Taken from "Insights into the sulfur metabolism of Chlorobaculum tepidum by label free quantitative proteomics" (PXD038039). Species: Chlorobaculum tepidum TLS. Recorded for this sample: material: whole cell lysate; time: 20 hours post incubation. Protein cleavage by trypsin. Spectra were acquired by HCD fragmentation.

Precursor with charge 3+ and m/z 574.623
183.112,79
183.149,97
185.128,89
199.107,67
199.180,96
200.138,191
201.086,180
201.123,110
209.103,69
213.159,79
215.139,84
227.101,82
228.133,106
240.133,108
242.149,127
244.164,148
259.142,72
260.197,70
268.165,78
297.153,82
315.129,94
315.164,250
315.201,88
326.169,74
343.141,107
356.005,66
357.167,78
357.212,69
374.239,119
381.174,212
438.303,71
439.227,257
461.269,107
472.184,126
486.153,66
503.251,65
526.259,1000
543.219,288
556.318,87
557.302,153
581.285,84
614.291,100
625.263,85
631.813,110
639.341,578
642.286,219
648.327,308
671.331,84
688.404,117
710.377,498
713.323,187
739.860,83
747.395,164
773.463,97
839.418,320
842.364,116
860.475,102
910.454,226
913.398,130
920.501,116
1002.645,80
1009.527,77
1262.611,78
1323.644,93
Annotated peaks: 439.227 [y3]; 526.259 [y4]; 639.341 [y5]; 710.377 [y6]; 839.418 [y7]; 910.454 [y8]; 1009.527 [y9]; 1323.644 [y12]; 268.165 [b3]; 642.286 [b6]; 713.323 [b7]; 259.142 [y2-NH3]; 625.263 [b6-NH3]; 614.291 [a6]; 242.149 [int AVA]; 315.129 [int NEA]; 343.141 [int PMN]; 472.184 [int PMNE]; 543.219 [int PMNEA]
Likeliest peptide: GLPMNEAVAEAISYTR - near certain
Mods: none
Chemical formula: C74H120N20O25S
Matched intensity: 48%
Cleavages seen: 10 of 15
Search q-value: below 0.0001
Protein: hydroxymethylpyrimidine kinase (thiD, Q8KD78)
Position in protein: 228-243
Taxon: Chlorobaculum tepidum
Neutral mass: 1720.847 Da
Order taken from the database: G1-P3, N5-E6, Y14-R16
Likely co-fragmented peptide: EKVLKPLLLTGDELVSEKER, 4+, precursor 574.83. Ions: 357.212 [b3]; 648.327 [y5]; 747.395 [y6]; 860.475 [y7]; 1262.611 [y11]